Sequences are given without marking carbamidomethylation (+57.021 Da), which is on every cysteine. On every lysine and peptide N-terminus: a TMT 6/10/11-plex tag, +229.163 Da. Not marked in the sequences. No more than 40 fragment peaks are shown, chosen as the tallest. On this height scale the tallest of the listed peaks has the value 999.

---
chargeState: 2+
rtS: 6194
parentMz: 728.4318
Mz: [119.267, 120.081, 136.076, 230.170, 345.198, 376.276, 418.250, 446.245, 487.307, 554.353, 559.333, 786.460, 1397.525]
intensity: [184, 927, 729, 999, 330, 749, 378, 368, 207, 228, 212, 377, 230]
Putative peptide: DTILNFFK
P(correct): 0.99
Next best: none close
Modified residues: only the fixed ones; Calculated mass: 1454.8539 Da; Precursor error: -3.3 ppm; Share of listed intensity explained: 73%; Cleavages seen: 5 of 7; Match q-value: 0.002; From protein: Peroxisomal carnitine O-octanoyltransferase (crot, A0AB32T829); Location: 174-181; Precursor neutral mass: 1454.849 Da; Residues the ladder does not order: L4-N5
Explained peaks:
m/z 120.081: Imm-F
m/z 230.170: cleaved tag
m/z 345.198: b1
m/z 376.276: y1
m/z 418.250: a2
m/z 446.245: b2
m/z 559.333: b3
m/z 786.460: b5

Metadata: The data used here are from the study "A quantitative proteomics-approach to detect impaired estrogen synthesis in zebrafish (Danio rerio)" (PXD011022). Organism: Danio rerio. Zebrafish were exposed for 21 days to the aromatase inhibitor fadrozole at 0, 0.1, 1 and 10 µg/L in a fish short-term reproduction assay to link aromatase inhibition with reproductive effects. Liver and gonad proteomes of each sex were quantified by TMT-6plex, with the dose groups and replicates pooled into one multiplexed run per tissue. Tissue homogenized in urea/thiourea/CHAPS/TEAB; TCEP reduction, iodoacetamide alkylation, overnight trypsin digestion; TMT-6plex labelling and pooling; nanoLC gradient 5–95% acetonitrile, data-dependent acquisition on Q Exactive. Sample details: material: liver; time: 21 days exposure. The proteins were cleaved with trypsin. The instrument used was Q Exactive.